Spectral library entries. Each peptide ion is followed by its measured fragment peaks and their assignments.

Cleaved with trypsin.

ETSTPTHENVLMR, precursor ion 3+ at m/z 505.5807
110.071 100 Imm-H
112.076 6
115.087 5
116.071 27
120.080 4
125.071 11
129.102 14
130.086 11
140.071 100
141.102 4
143.082 58
147.113 10
153.066 6
158.081 26
161.092 41 int(TS-CO)
166.061 11
167.081 11
168.065 5
169.061 5
171.076 47 int(TS-H2O)
171.113 23 int(TP-CO)
175.119 39 y1
185.092 65
185.107 4
185.165 6
189.087 13 int(TS)
195.076 24
199.108 14 int(TP)
203.102 19 a2
213.087 29 b2-H2O
223.156 5
231.097 7 b2
239.114 18 int(TH)
249.098 5 int(HE-H2O)
251.150 23
254.113 4
264.098 12
267.111 14 int(HE)
282.107 5
289.131 6 y2-NH3
293.123 5
306.159 26 y2
321.118 4
333.126 6
337.150 12
355.162 6
365.147 6
373.173 4
383.159 19
419.244 41 y3
449.732 5 y7^2
467.345 5
518.310 14 y4
549.287 5
579.250 6 int(PTHEN)
632.354 46 y5
648.313 16
743.385 4 y6-H2O
761.396 86 y6
898.454 47 y7
900.444 4
999.502 20 y8
1096.565 19 y9
1097.532 11
Confidence: secure, 99%

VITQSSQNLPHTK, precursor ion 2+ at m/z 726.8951
86.098 6 Imm-L/I
86.111 5
119.084 6
175.118 7
185.165 31 a2
195.079 4
200.141 5 int(NL-CO)
211.146 8 int(LP)
212.101 4
213.158 18 b2
228.134 5 int(NL)
230.107 6
230.120 7
235.115 16
235.132 5
248.165 7 y2
255.105 4
272.129 9
289.169 6
314.205 6 b3
325.187 18 int(NLP)
336.166 7 int(PHT)
385.212 7 y3
385.232 7
457.253 4
464.247 5
464.272 11
465.253 13 y4-NH3
482.275 100 y4
499.284 9
499.302 7
499.316 8
529.298 4 b5
530.260 5
595.356 11 y5
641.310 4
674.356 4
708.398 5
709.387 28
709.405 23 y6
709.429 11
741.350 5
759.375 5
820.424 5 y7-NH3
877.526 7
924.464 6
924.508 17 y8
971.501 5 b9
976.454 4
993.499 10 y9-H2O
1011.467 4
1011.509 14
1011.530 34 y9
1011.573 8
1121.543 8
1139.580 6 y10
1139.627 5
1222.618 12 y11-H2O
1222.663 5
1240.614 10
1240.620 9 y11
1240.659 11
1240.690 14
1434.799 8
Confidence: secure, 99%